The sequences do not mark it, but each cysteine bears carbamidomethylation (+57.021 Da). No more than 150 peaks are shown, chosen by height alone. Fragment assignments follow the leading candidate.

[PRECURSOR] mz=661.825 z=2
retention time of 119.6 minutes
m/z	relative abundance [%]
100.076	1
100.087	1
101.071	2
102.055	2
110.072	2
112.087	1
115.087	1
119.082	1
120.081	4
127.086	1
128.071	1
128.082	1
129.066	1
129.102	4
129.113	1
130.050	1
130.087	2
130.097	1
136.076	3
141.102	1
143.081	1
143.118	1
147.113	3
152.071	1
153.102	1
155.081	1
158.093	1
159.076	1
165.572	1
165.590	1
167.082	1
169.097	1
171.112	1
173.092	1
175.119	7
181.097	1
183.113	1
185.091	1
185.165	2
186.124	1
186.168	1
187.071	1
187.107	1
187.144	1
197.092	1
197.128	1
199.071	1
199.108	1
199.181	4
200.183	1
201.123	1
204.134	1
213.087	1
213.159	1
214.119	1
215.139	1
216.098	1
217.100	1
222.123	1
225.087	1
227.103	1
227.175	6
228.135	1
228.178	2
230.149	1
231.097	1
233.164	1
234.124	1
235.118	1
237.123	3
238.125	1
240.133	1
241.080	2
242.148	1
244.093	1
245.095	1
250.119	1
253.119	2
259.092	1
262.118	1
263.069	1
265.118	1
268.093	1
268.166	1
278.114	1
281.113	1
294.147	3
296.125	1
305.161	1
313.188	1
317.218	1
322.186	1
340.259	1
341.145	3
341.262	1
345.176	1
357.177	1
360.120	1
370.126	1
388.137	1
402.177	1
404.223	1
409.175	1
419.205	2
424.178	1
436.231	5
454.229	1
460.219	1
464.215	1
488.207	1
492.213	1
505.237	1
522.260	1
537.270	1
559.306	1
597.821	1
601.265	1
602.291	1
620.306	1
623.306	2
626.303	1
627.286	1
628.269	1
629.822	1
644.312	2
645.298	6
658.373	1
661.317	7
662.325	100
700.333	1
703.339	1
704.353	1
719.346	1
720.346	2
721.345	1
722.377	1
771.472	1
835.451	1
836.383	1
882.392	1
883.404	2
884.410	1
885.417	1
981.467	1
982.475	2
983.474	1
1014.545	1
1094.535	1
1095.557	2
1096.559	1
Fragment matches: 147.113 = y1, 294.147 = y2, 409.175 = y3, 522.260 = y4, 623.306 = y5, 722.377 = y6, 835.451 = y7, 360.120 = b3, 601.265 = b5, 700.333 = b6, 129.102 = y1-18, 130.087 = y1-17, 230.149 = y2-64, 345.176 = y3-64, 505.237 = y4-17, 559.306 = y5-64, 658.373 = y6-64, 1014.545 = y9-64, 181.097 = b2-64, 296.125 = b3-64, 537.270 = b5-64, 629.822 = parent-64^2+, 101.071 = imm. Q
Interpretation: M[Oxidation]PDQLVTLDM[Oxidation]K (90%)
Mods: oxidation on M1 and oxidation on M10
Share of listed intensity explained: 10%
Protein: Transmembrane p24 trafficking protein 10 (TMED10, A0A674H1Q3)
Position in protein: 121-131
Precursor neutral mass: 1321.635 Da

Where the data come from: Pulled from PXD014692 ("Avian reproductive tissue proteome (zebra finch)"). The sample was taken from Taeniopygia guttata. The study characterises the germline-restricted chromosome (GRC) of the zebra finch and tests whether GRC-linked gene paralogs are translated. Testes from seven males and ovaries from two females were analysed by gel-fractionated shotgun proteomics, searching for peptides specific to GRC-linked versus autosomal paralogs. Digest: trypsin. The measurements used Q Exactive as the mass spectrometer and HCD for fragmentation.